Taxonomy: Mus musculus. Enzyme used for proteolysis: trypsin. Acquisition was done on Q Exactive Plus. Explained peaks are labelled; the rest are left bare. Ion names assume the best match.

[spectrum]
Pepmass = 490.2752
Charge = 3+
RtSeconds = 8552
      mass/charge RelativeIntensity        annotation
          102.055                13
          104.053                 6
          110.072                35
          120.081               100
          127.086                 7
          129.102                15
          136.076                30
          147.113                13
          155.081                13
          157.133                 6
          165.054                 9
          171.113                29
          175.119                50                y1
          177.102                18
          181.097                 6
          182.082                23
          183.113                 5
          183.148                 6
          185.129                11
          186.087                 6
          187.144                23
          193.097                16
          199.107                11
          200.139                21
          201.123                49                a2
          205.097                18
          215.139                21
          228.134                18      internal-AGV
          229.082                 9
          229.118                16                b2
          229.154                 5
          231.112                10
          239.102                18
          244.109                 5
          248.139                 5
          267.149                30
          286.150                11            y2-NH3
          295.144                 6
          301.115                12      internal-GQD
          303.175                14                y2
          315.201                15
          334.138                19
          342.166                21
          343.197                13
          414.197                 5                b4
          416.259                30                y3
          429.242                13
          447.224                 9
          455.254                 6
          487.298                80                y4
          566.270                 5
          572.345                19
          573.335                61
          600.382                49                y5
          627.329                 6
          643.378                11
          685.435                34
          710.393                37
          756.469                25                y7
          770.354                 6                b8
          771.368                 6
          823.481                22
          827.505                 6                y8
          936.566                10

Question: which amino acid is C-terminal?
Arginine, R.

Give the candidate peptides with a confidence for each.
DLGQDLAGVIAIQR, firm, 99%

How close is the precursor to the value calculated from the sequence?
The calculated m/z is 490.2755, so the error is -0.5 ppm.

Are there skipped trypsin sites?
There are none.

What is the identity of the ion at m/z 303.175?
The m/z 303.175 peak is y2, meaning the last 2 residues (QR), charge 1+.

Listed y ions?
y1, y2, y3, y4, y5, y7 and y8.